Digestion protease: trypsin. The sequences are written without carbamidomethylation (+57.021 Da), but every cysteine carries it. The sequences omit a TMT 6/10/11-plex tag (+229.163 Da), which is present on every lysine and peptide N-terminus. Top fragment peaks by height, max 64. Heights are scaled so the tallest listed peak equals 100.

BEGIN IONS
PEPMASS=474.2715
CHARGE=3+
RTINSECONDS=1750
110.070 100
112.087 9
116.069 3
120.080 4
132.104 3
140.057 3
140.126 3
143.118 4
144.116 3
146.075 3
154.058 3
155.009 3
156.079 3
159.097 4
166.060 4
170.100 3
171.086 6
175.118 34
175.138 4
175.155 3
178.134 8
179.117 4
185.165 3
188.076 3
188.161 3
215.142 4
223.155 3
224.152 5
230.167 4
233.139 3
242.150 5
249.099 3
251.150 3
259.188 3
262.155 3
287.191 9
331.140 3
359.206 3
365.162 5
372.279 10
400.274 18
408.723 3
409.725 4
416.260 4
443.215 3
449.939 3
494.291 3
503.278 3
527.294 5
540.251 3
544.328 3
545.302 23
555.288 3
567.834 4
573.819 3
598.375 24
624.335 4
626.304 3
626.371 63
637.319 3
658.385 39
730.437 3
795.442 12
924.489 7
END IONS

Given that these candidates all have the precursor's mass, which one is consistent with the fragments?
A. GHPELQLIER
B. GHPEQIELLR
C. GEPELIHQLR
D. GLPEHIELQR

Result: D, GLPEHIELQR.

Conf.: 0.99
Fragment assignments: 110.070 = imm(H); 626.371 = b4; 658.385 = y5; 175.118 = y1; 598.375 = a4; 545.302 = y4; 400.274 = b2; 795.442 = y6; 372.279 = a2; 287.191 = b1; 112.087 = imm(R-NH3); 924.489 = y7; 527.294 = y4-H2O; 242.150 = int(LQ); 230.167 = tag ion; 416.260 = y3; 223.155 = int(HI-CO); 251.150 = int(HI); 503.278 = b7²⁺